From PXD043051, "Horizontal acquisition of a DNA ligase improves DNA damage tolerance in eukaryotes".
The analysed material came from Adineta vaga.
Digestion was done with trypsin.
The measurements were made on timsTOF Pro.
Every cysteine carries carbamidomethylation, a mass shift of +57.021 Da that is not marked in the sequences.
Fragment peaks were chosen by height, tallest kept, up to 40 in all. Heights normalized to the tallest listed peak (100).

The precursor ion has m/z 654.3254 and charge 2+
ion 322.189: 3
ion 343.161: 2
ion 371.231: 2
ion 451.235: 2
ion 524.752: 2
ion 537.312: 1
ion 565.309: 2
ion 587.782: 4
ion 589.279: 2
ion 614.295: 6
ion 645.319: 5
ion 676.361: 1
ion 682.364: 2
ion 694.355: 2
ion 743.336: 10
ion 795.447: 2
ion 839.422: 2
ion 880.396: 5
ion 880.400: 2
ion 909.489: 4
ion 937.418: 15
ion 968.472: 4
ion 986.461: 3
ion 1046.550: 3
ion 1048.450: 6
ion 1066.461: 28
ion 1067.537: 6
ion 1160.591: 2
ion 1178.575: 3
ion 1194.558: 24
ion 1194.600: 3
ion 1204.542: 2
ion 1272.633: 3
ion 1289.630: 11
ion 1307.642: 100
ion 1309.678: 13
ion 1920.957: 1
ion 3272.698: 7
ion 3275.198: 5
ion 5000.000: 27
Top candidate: LKEGHEYEFR, probability 0.99
Monoisotopic mass: 1306.6306 Da | Error: +4.3 ppm | Intensity explained: 66% | Cleavages seen: 8 of 9 | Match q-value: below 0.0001 | Measured neutral mass: 1306.636 Da | Residues the ladder does not order: F9-R10
Peak annotations:
- y2, 322.189
- b3, 371.231
- y3, 451.235
- a5, 537.312
- b5, 565.309
- y4, 614.295
- parent-H2O++, 645.319
- b6, 694.355
- y5, 743.336
- y6, 880.396
- y7, 937.418
- b8, 986.461
- y8-H2O, 1048.450
- y8, 1066.461
- y9, 1194.558
- parent, 1307.642